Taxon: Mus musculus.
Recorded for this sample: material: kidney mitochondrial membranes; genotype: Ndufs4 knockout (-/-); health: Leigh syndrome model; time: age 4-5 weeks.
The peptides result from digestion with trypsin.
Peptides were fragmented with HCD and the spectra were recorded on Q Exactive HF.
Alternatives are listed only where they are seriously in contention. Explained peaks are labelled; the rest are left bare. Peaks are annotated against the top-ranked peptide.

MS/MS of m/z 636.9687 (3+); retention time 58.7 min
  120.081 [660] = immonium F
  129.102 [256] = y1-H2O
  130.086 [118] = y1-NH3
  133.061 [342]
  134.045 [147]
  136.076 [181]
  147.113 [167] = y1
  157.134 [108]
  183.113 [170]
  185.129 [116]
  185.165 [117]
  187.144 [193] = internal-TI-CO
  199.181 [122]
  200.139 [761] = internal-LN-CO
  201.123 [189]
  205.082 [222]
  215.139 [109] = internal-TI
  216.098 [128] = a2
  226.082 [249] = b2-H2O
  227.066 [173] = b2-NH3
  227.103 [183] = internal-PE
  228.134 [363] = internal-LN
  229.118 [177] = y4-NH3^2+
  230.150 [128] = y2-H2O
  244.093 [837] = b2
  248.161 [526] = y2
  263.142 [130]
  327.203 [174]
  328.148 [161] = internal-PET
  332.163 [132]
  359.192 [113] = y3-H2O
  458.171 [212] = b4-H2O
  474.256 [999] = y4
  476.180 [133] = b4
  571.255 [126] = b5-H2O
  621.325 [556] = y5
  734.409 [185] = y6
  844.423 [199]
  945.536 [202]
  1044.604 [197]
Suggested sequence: DQMTIDDLNEIFPETK
Estimated confidence: 0.90
Mass error: +1.1 ppm | Share of listed intensity explained: 73% | Bond coverage: 7 of 15 | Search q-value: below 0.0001 | Taxon: Mus musculus | Precursor neutral mass: 1907.884 Da | Specificity: one end was not made by the enzyme | Order not fixed by the main ion series: D1-Q2, M3-T4, I5-E10, P13-E14